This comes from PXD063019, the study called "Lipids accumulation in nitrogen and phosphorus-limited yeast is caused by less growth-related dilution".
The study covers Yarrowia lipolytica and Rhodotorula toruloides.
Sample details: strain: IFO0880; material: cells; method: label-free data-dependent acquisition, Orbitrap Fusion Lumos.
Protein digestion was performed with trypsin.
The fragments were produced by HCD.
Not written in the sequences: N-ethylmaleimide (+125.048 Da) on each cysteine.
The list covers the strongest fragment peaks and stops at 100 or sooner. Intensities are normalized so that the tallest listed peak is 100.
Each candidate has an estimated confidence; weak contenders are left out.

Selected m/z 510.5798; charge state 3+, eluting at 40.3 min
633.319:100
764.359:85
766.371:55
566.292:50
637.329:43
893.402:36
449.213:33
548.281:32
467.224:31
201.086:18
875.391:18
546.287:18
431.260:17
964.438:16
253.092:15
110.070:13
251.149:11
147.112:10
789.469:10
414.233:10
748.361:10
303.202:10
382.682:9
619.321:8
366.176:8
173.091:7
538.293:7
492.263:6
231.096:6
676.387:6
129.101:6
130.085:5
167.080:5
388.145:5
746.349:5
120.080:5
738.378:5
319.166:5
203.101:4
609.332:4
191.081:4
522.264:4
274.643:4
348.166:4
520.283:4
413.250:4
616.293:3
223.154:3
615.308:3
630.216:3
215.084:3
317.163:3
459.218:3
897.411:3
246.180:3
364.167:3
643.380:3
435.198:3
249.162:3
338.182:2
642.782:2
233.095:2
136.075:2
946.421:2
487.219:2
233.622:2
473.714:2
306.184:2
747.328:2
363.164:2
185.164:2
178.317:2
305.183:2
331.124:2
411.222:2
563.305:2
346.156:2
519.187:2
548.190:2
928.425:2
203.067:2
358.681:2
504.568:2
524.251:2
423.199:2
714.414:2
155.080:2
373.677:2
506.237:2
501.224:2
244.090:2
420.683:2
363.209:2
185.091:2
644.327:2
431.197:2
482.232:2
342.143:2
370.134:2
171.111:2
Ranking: {"HDLTVAEMSDQGVK": 0.99}
Modifications: none
Elemental formula: C63H104N18O24S
Monoisotopic mass: 1528.7192 Da
Mass error: -1.0 ppm
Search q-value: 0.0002
Taxon: Rhodotorula toruloides
Observed mass: 1528.718 Da
Order taken from the database: H1-D2
Matched peaks:
| m/z | ion |
|---|---|
| 110.070 | imm(H) |
| 129.101 | y1-H2O |
| 130.085 | y1-NH3 |
| 147.112 | y1 |
| 171.111 | int(VA) |
| 173.091 | int(AE-CO) |
| 201.086 | int(AE) |
| 203.067 | int(SD) |
| 244.090 | int(DQ) |
| 246.180 | y2 |
| 253.092 | b2 |
| 274.643 | b5-H2O^2+ |
| 303.202 | y3 |
| 317.163 | y6^2+ |
| 319.166 | b6^2+ |
| 331.124 | int(SDQ) |
| 338.182 | a3 |
| 348.166 | b3-H2O |
| 366.176 | b3 |
| 373.677 | y7-H2O^2+ |
| 382.682 | y7^2+ |
| 388.145 | int(SDQG) |
| 413.250 | y4-H2O |
| 414.233 | y4-NH3 |
| 431.197 | int(VAEM) |
| 431.260 | y4 |
| 449.213 | b8^2+ |
| 467.224 | b4 |
| 473.714 | y9-H2O^2+ |
| 538.293 | a5 |
| 546.287 | y5 |
| 548.281 | b5-H2O |
| 566.292 | b5 |
| 609.332 | a6 |
| 615.308 | y6-H2O |
| 616.293 | y6-NH3 |
| 619.321 | b6-H2O |
| 633.319 | y6 |
| 637.329 | b6 |
| 642.782 | b12^2+ |
| 738.378 | a7 |
| 746.349 | y7-H2O |
| 747.328 | y7-NH3 |
| 748.361 | b7-H2O |
| 764.359 | y7 |
| 766.371 | b7 |
| 875.391 | y8-H2O |
| 893.402 | y8 |
| 897.411 | b8 |
| 946.421 | y9-H2O |
| 964.438 | y9 |